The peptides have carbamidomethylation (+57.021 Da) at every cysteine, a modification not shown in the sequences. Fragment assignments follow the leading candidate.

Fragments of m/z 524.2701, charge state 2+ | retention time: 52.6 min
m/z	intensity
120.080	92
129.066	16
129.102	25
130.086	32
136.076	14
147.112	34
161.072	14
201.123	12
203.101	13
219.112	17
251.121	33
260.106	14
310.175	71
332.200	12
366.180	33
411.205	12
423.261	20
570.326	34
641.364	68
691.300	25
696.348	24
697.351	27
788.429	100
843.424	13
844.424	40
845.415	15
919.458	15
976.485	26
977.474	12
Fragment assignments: {"120.080": "F immonium", "129.066": "b2", "129.102": "y1-H2O", "130.086": "y1-NH3", "136.076": "Y immonium", "147.112": "y1", "219.112": "internal-FA", "260.106": "b3", "310.175": "y2", "366.180": "internal-FAF", "423.261": "y3", "570.326": "y4", "641.364": "y5", "788.429": "y6", "919.458": "y7", "976.485": "y8"}
Assignment: AGMFAFIYK, probability 99%
Formula: C52H74N10O11S
Calculated mass: 1046.5259 Da
Mass error: -0.3 ppm
Intensity explained: 71%
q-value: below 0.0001
Species: Caenorhabditis elegans
Order not shown by the fragments: none

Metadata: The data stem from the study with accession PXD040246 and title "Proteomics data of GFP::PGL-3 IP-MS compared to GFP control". Material from Caenorhabditis elegans was analysed. Recorded for this sample: material: embryos; treatment: heat stress (26 °C); extract: GFP-Trap immunoprecipitation. Digestion protease: trypsin. Fragmentation by HCD; spectra measured on Orbitrap Exploris 480.